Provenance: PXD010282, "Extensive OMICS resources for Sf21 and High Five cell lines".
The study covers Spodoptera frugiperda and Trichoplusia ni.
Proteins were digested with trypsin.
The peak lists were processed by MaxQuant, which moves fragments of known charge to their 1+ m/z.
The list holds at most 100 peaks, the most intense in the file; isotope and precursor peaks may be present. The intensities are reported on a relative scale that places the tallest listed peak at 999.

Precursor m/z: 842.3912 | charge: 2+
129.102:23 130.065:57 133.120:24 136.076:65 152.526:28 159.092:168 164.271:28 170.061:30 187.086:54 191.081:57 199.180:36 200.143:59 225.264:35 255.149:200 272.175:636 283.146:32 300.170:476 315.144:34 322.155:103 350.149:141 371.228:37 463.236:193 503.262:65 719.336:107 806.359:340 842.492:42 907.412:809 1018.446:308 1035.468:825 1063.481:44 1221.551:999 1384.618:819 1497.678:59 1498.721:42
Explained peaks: 136.076 Y immonium; 159.092 W immonium; 272.175 a(2); 300.170 b(2); 315.144 int(WQ); 322.155 int(YW-CO); 350.149 int(YW); 463.236 b(3); 503.262 y(4); 719.336 y(6); 806.359 y(7); 907.412 y(8); 1018.446 y(9)-NH3; 1035.468 y(9); 1221.551 y(10); 1384.618 y(11); 1497.678 y(12)
Assignment: WLYWQTSSEEQAR 0.99
Molecular formula: C76H106N20O24 | Calculated monoisotopic mass: 1682.7689 Da | Protein: Dynamin-like GTPase OPA1, mitochondrial (LOC113505491, A0A7E5WU03) | Order not shown by the fragments: S8-E9, E10-R13